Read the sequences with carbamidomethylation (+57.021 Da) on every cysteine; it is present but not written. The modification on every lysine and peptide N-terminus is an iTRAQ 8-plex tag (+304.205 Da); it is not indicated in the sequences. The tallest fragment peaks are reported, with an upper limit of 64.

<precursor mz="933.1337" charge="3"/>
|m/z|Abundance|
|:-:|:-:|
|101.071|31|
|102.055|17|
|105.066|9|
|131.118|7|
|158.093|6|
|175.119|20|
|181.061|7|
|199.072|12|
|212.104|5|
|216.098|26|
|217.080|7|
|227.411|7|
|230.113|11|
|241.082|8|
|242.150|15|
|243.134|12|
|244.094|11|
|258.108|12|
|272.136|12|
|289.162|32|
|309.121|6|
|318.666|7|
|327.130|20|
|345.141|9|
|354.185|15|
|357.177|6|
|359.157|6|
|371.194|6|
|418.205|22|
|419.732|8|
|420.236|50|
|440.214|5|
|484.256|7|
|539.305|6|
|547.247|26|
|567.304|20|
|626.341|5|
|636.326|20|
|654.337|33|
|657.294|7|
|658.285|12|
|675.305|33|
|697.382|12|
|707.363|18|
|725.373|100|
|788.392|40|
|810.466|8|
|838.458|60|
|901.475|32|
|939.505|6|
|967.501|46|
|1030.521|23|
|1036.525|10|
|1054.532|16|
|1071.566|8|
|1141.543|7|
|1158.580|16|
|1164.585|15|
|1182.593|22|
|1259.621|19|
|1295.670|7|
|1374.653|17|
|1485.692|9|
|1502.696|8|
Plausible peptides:
1) DFSALESQLQDTQELLQEENR - very high, 99%
Modifications: only the fixed ones
Theoretical neutral mass: 2796.3721 Da
Mass error: +2.6 ppm
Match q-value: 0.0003
Precursor neutral mass: 2796.379 Da
Assigned peaks: 175.119 y1; 289.162 y2; 418.205 y3; 547.247 y4; 675.305 y5; 788.392 y6; 901.475 y7; 1030.521 y8; 1158.580 y9; 1259.621 y10; 1374.653 y11; 1502.696 y12; 420.236 b1; 567.304 b2; 654.337 b3; 725.373 b4; 838.458 b5; 967.501 b6; 1054.532 b7; 1182.593 b8; 1295.670 b9; 158.093 y1-NH3; 272.136 y2-NH3; 657.294 y5-H2O; 658.285 y5-NH3; 1141.543 y9-NH3; 1485.692 y12-NH3; 636.326 b3-H2O; 707.363 b4-H2O; 1036.525 b7-H2O; 1164.585 b8-H2O; 539.305 a2; 626.341 a3; 697.382 a4; 810.466 a5; 939.505 a6; 199.072 int ES-H2O; 212.104 int TQ-H2O; 216.098 int SQ; 217.080 int ES; 230.113 int TQ; 242.150 int QL; 243.134 int LE; 244.094 int QD; 258.108 int QE; 327.130 int ESQ-H2O; 345.141 int ESQ; 357.177 int LQD; 359.157 int TQE; 371.194 int QEL; 101.071 imm(Q); 102.055 imm(E)

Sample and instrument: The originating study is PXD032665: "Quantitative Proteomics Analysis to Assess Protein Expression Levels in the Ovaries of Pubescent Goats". The sample is from Capra hircus. Sample details: strain: Anhui white goat; material: ovary; itraq mix: prepubertal and pubertal ovaries. Proteins were proteolysed with trypsin. Mass spectrometer: Q Exactive HF.